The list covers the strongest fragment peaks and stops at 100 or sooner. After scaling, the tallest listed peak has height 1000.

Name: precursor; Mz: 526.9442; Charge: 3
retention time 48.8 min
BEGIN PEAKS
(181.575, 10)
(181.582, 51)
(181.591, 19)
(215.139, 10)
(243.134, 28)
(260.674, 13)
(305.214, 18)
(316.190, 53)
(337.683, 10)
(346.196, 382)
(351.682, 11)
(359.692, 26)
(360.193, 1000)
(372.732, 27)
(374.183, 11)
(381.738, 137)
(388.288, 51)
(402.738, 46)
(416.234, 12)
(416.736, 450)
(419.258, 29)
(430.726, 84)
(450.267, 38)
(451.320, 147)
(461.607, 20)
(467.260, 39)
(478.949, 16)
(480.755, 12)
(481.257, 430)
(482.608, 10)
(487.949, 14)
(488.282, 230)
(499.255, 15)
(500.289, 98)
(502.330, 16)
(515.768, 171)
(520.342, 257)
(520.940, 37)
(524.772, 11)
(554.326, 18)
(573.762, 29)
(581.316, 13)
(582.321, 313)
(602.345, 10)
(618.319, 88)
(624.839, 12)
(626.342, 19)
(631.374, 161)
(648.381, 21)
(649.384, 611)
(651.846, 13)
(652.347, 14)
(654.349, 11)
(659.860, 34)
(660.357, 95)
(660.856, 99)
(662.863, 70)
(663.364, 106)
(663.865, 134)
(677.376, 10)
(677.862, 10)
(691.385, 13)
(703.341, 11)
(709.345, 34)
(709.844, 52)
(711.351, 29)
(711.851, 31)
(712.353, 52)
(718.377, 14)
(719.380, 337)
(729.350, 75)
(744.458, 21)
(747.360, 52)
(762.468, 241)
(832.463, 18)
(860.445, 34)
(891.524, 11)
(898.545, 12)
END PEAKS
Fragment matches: {"IE-CO internal": 215.139, "IE internal": 243.134, "y2-H3PO4++": 260.674, "intact tag": 305.214, "b3-NH3++": 351.682, "b3++": 360.193, "y3++": 374.183, "y4-H3PO4++": 381.738, "b4++": 416.736, "b1": 419.258, "y4++": 430.726, "y5-H3PO4++": 450.267, "y1": 451.320, "b5++": 481.257, "y5++": 499.255, "b6-H3PO4++": 515.768, "y2-H3PO4": 520.342, "precursor-H2O+++": 520.940, "a2": 554.326, "b2": 582.321, "y2": 618.319, "y3-H3PO4": 649.384, "a3": 691.385, "b3": 719.380, "y3-H2O": 729.350, "y3": 747.360, "y4-H3PO4": 762.468, "b4": 832.463, "y4": 860.445}
Putative peptide: [TMTpro]-NYHIES[Phospho]K[TMTpro]
Chance of being right: 0.99
Mods: a TMTpro tag on the N-terminus, phosphorylation on S6 and a TMTpro tag on K7
Chemical formula: C55[13C]14H110N13[15N]4O22P
Precursor mass error: +0.5 ppm
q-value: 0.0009
Protein: EF-hand calcium-binding domain-containing protein, putative (PF3D7_1025000, Q8IJF4)
Protein positions: 623-629
Neutral mass: 1577.811 Da
Residues the ladder does not order: none

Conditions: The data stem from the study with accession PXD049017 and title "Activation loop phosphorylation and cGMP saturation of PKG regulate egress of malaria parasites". Species: Plasmodium falciparum 3D7. Conditions of this sample: strain: 3D7; material: schizonts; treatment: compound 2 for 2 h then washout for 15 min; extract: phosphopeptides (SMOAC TiO2 and Fe-NTA), high pH reversed-phase fraction; tmt mix: PKG-GFP control, pkg T695A and pkg T695E lines (rapamycin treated), 3 biological x 2 technical replicates; fraction: 4. Cleavage enzyme: trypsin. The fragmentation method was CID, and the measurements were made on Orbitrap Eclipse.